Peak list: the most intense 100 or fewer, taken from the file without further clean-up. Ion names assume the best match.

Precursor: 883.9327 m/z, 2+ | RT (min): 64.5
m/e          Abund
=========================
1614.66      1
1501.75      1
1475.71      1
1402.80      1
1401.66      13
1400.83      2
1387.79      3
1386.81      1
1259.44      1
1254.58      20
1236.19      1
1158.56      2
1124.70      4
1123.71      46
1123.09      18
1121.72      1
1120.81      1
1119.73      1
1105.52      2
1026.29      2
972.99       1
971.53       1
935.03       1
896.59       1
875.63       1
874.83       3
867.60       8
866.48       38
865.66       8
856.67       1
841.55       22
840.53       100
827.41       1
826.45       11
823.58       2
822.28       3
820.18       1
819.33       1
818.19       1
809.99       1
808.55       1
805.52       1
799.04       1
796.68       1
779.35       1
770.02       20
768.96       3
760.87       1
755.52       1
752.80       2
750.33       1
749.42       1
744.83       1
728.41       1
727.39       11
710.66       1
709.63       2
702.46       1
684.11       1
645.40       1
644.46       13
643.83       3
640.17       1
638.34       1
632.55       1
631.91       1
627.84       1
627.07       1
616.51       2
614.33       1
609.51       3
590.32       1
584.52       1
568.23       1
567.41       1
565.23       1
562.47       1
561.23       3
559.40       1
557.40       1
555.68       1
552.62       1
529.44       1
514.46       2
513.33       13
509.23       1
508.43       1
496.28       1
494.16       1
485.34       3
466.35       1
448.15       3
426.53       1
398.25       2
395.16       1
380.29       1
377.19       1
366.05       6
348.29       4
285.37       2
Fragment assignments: y6 = 609.51, y9 +SGL = 866.48, y11 +PC[+57.0215] = 1123.71, y12 +M = 1254.58, y13 +F = 1401.66, y14(2+) +H = 770.02, y15(2+) +I = 826.45, b3 +DIH = 366.05, b4 +F = 513.33, b5 +M = 644.46, b10 = 1158.56, b13 +TGA = 1387.79, b3-H2O = 348.29, a4 = 485.34, precursor-H2O(2+) = 874.83, b4 13C = 514.46, b5 13C = 645.40, y9 13C = 867.60, y11 13C = 1124.70, y13 13C = 1402.80
Top candidate: DIHFMPC[+57.0215]SGLTGANIK[+6.0201] [low] or DIHFMPC[+57.0215]SGLTGANLK[+6.0201] [low]
Leucine and isoleucine cannot be told apart here.
Measured neutral mass: 1765.851 Da

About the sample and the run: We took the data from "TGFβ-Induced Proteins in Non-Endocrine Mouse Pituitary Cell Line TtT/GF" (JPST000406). Taxonomy: Mus musculus. Recorded for this sample: strain: TtT/GF; material: cultured cells; silac mix: vehicle (light) and TGFβ (heavy); fraction: fraction 15. The protease used was trypsin. Which instrument? LTQ Orbitrap. The fragment scans are low resolution (about ±0.5 m/z).